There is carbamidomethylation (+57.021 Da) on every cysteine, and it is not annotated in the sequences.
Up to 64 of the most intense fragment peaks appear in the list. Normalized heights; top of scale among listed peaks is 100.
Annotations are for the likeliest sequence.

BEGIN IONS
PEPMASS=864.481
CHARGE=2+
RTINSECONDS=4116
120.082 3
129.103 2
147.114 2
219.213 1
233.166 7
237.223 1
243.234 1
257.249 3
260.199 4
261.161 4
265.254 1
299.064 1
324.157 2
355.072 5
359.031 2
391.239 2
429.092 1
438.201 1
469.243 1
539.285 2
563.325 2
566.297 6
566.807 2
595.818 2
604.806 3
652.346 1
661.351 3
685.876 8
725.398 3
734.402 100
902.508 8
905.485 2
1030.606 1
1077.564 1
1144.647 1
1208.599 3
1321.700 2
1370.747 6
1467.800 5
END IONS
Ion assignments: [(147.114, "y(1)"), (260.199, "y(2)"), (391.239, "y(3)"), (563.325, "y(5)"), (902.508, "y(8)"), (1030.606, "y(9)"), (1144.647, "y(10)"), (1370.747, "y(12)"), (685.876, "y(12)++"), (1467.800, "y(13)"), (734.402, "y(13)++"), (261.161, "b(2)"), (129.103, "y(1)-H2O"), (725.398, "y(13)-H2O++"), (566.297, "b(5)-H2O"), (905.485, "b(8)-H2O"), (233.166, "a(2)"), (324.157, "int. PPE"), (438.201, "int. PPEN"), (469.243, "int. PENK"), (120.082, "F immonium")]
Candidate: FLPPENKPLETAMLK
Posterior probability: 0.99
Modified residues: none
Chemical formula: C80H130N18O22S
Calculated monoisotopic mass: 1726.9328 Da
Bonds covered: 9 of 14
Protein match: Breast cancer anti-estrogen resistance protein 3 (BCAR3, O75815)
Taxon: Homo sapiens
Order taken from the database: F1-L2, P4-E5, P8-E10, T11-A12

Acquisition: The sample was sourced from Homo sapiens. Proteins were proteolysed with trypsin. Peptides were fragmented with HCD.